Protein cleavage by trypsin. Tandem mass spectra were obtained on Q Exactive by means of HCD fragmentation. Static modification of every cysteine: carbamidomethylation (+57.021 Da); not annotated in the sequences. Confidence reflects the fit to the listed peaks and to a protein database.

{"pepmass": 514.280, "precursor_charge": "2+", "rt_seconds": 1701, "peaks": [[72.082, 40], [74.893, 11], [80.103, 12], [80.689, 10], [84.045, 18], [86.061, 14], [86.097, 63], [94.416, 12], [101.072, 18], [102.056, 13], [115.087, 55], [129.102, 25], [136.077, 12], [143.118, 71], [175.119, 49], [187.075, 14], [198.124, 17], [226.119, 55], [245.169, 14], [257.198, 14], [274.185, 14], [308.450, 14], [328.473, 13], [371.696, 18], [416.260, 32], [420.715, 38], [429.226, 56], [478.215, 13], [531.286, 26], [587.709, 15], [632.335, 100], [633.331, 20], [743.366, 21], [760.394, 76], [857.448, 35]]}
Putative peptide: GIPQTDAAVR - high, 99%
Calculated monoisotopic mass: 1026.5458 Da | Order taken from the database: G1-I2
Labelled peaks:
ion	m/z
y(6)	632.335
y(7)	760.394
a(2)	143.118
imm. L/I	86.097
y(8)^2	429.226
internal PQ	226.119
y(1)	175.119
imm. V	72.082
y(8)-17^2	420.715
y(8)	857.448
y(4)	416.260
y(5)	531.286
y(7)-17	743.366
imm. Q	101.072
imm. Q-17	84.045
y(7)-18^2	371.696
internal PQ-28	198.124
y(2)	274.185